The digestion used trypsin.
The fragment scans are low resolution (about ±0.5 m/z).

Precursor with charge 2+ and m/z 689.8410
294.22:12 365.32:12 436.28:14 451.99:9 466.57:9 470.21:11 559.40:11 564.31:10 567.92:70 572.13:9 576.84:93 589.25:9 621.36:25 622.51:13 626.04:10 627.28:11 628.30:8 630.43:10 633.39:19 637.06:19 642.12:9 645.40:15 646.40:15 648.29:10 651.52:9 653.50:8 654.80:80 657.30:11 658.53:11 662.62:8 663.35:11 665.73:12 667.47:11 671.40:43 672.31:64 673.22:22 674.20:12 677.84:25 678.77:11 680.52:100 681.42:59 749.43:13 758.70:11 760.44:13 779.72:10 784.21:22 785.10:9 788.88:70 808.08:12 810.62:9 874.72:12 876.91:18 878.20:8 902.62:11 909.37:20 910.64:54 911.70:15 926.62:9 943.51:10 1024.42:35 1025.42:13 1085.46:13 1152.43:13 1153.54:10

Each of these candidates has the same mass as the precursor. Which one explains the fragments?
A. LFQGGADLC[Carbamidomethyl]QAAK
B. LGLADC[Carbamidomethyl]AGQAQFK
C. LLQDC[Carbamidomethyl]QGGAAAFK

Chosen: C (LLQDC[Carbamidomethyl]QGGAAAFK).

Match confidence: very high
Peak annotations: 294.22 (y2); 365.32 (y3); 436.28 (y4); 470.21 (b4); 564.31 (y6); 567.92 (y11-H2O^2); 576.84 (y11^2); 621.36 (y7); 622.51 (y7 M+1); 630.43 (b5); 633.39 (y12^2); 680.52 (p-H2O^2); 749.43 (y8); 909.37 (y9); 943.51 (b9); 1024.42 (y10); 1025.42 (y10 M+1); 1085.46 (b11); 1152.43 (y11); 1153.54 (y11 M+1)